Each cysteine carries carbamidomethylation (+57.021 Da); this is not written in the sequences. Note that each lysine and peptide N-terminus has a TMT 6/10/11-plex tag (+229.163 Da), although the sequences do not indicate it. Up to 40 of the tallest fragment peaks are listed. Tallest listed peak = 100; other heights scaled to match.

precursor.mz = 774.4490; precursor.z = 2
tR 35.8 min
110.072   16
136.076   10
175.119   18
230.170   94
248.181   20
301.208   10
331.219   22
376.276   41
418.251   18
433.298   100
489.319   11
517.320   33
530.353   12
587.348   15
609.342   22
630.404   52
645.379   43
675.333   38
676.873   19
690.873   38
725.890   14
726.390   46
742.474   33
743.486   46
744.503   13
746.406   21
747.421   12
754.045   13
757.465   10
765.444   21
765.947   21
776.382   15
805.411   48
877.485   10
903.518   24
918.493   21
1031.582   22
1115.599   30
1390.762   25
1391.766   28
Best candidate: TSVLICPDGK, 99%
Molecular formula: C62[13C]8H120N14[15N]2O20S; Mass error: +2.6 ppm; Bond coverage: 8 of 9; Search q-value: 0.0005; Neutral mass: 1546.883 Da; Residues whose order the peaks leave open: P7-D8
Fragment assignments: 376.276: y1 +K, 433.298: y2 +G, 645.379: y4 +PD, 805.411: y5 +C, 918.493: y6 +I, 1031.582: y7 +L, 609.342: y9++ +SV, 331.219: b1 +T, 418.251: b2 +S, 517.320: b3 +V, 630.404: b4 +L, 743.486: b5 +I, 903.518: b6 +C, 1115.599: b8 +PD, 765.444: parent-H2O++, 230.170: cleaved tag, 765.947: parent-H2O++ M+1

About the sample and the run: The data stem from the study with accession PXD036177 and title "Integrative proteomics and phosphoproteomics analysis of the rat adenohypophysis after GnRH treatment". In terms of species, the sample is from Rattus norvegicus. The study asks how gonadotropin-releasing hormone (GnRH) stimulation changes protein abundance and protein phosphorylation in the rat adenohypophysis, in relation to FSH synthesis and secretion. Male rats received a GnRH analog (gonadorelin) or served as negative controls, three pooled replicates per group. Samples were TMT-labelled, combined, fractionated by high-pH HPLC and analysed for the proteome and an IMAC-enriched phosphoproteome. Conditions of this sample: material: adenohypophysis; multiplexed conditions: negative control and GnRH (gonadorelin) treated. Enzymatic digestion was performed using trypsin. Measured on Q Exactive HF (HCD).